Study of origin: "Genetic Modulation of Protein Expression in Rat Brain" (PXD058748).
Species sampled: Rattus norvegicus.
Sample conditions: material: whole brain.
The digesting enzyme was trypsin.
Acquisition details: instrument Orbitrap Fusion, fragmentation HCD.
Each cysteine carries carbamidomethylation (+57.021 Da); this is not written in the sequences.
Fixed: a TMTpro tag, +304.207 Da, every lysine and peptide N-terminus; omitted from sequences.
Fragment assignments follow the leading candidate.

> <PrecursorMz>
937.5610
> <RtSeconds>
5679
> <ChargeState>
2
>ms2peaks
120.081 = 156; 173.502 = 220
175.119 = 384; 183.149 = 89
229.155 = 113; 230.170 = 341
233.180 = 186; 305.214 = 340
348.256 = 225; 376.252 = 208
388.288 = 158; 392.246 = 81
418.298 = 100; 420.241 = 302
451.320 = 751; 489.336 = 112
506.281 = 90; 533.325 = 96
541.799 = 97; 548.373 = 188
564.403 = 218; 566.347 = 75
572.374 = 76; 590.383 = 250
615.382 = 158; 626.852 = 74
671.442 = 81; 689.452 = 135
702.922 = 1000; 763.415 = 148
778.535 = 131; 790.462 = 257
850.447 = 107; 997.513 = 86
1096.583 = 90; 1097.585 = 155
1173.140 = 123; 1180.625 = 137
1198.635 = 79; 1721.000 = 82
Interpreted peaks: 451.320 y1+ +K, 564.403 y2+ +L, 778.535 y4+ +TI, 420.241 b1+ +D, 533.325 b2+ +L, 763.415 b4+ +TE, 850.447 b5+ +S, 997.513 b6+ +F, 1096.583 b7+ +V, 392.246 a1+, 120.081 immonium F, 305.214 whole tag
Best hit: DLTESFVTILK
Est. probability: 99%
Lower-ranked matches: none close
Modifications: only the fixed ones
Elemental formula: C74[13C]14H146N14[15N]4O25
Mass error: +0.9 ppm
Share of listed intensity explained: 33%
Backbone bonds with an ion: 8 of 10
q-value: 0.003
Neutral mass: 1873.107 Da
Residues whose order the peaks leave open: T3-E4, T8-I9